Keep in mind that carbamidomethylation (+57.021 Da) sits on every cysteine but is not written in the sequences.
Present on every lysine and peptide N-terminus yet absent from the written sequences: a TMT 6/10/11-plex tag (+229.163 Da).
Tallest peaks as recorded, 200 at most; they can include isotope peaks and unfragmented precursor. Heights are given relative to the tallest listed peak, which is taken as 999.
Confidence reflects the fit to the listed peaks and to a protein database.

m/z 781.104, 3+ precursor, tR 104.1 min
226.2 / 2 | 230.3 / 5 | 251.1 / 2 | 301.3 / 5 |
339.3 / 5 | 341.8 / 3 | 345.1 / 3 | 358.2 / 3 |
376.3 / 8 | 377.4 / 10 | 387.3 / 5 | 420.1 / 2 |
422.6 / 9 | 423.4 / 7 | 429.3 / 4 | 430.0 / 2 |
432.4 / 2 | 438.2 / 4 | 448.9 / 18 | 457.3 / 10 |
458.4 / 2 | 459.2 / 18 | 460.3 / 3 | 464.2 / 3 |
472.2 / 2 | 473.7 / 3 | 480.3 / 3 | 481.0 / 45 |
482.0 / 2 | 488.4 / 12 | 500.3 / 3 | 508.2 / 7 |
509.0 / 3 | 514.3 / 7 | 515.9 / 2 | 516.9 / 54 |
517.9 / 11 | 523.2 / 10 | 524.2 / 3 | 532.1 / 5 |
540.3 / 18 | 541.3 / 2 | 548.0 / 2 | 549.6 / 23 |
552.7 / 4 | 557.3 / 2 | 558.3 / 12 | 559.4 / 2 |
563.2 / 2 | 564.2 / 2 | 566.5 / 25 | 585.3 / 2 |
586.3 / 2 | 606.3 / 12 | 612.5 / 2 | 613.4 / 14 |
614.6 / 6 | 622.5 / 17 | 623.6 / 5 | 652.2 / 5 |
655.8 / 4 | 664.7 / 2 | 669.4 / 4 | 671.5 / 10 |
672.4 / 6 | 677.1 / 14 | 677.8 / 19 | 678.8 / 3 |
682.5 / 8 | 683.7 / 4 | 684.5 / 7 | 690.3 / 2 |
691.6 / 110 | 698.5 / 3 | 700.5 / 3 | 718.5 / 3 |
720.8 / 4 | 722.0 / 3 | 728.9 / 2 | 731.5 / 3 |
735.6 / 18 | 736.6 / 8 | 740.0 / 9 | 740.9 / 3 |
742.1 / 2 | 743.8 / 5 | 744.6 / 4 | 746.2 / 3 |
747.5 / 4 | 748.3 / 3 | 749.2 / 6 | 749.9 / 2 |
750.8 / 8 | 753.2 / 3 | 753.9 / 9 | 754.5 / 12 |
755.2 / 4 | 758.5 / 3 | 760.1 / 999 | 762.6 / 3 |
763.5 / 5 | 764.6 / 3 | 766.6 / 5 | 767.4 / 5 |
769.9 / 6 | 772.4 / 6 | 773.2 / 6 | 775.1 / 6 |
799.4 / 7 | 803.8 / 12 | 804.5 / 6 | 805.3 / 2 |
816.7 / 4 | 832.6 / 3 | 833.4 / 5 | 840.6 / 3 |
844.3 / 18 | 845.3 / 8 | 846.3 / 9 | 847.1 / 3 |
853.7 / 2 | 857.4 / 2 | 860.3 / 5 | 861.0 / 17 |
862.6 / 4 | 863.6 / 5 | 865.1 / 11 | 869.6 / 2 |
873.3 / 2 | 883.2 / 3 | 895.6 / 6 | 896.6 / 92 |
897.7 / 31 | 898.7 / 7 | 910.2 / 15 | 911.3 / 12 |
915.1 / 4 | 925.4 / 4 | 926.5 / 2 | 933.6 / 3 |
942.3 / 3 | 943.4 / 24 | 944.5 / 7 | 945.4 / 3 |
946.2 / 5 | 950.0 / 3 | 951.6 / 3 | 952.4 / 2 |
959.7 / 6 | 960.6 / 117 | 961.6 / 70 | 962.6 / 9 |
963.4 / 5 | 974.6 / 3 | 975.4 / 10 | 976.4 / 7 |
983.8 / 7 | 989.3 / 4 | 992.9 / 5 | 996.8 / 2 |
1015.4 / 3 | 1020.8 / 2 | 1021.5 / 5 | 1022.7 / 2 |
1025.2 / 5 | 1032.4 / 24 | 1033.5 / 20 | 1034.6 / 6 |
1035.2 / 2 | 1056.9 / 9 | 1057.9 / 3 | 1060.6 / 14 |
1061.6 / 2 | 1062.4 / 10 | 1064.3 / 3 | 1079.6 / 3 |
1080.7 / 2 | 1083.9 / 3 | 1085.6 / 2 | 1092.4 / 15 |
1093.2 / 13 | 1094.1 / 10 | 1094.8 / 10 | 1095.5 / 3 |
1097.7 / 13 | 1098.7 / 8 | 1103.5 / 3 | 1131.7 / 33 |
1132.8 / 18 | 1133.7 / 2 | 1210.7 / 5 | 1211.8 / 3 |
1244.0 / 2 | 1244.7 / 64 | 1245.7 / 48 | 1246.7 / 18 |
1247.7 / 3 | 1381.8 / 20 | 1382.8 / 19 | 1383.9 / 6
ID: AGVGVCAMGVLHPQLVM(+15.99)K (secure, 99%)
Modified residues: oxidation on M17
Intensity explained: 25%
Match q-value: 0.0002
Protein match: V-type proton ATPase proteolipid subunit (PAPYR_8582, A0ABQ8UAF8)
Residues: 38-55
Organism: Paratrimastix pyriformis
Precursor neutral mass: 2340.290 Da
Stretches of unproven order: A1-V3, G4-G9, P13-K18
Peak labels: y6 (960.6), y6^2+ (481.0), y7^2+ (549.6), y15^2+ (943.4), b9 (1032.4), b9^2+ (516.9), b10 (1131.7), b10^2+ (566.5), b11 (1244.7), b12 (1381.8), b12^2+ (691.6), y6 isotope (961.6), b9 isotope (1033.5), b10 isotope (1132.8), b11 isotope (1245.7), b12 isotope (1382.8)

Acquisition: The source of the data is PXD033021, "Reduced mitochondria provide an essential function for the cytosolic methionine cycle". Sampled organism(s): Paratrimastix pyriformis. The study maps the subcellular proteome of the free-living anaerobic flagellate Paratrimastix pyriformis, which has reduced mitochondria, using LOPIT. Differential centrifugation fractions were TMT-labelled, pooled into one multiplex and split into high-pH reversed-phase fractions, to assign proteins to organelles including those of one-carbon folate metabolism. The sample: material: cells; tmt channels: differential centrifugation subcellular fractions (LOPIT). Proteolysis: trypsin. Instrument and fragmentation method: Orbitrap Fusion, CID. Fragment m/z values are accurate only to about 0.5.